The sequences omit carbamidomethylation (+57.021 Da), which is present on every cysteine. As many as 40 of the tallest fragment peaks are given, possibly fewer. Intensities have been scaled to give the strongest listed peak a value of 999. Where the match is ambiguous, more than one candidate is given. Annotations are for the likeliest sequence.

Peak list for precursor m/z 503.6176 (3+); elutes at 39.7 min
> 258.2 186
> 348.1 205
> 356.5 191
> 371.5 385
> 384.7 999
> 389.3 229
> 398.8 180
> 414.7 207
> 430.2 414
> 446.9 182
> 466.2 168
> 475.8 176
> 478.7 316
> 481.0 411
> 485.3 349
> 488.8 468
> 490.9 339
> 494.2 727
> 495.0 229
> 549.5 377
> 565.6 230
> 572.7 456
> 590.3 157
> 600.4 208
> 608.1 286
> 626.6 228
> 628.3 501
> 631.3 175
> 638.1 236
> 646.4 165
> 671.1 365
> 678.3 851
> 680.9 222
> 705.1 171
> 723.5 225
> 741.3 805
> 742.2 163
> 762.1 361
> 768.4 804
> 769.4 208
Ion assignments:
m/z 371.5: b3
m/z 389.3: y7++
m/z 478.7: y4
m/z 481.0: b8++
m/z 549.5: y5
m/z 631.3: b5
m/z 646.4: b11++
Candidate: KIEPYTVEALFAK
Conf.: confident
Not ruled out: none found
PTMs: none | Molecular formula: C72H113N15O20 | Monoisotopic mass: 1507.8286 Da | Precursor error: +1.5 ppm | Matched intensity: 15% | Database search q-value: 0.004 | Protein: Adenylosuccinate synthetase (purA, A0A5D0WUW0) | Protein positions: 172-184 | Organism: Acetobacterium wieringae | Neutral mass: 1507.831 Da

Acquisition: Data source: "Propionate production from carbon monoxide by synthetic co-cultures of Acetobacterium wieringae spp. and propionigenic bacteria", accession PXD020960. The study's record names Acetobacterium wieringae and Anaerotignum neopropionicum DSM 3847. Protein digestion was performed with trypsin. Note that the data were acquired on LTQ Orbitrap with CID fragmentation. MS2 resolution: low (0.5 m/z tolerance).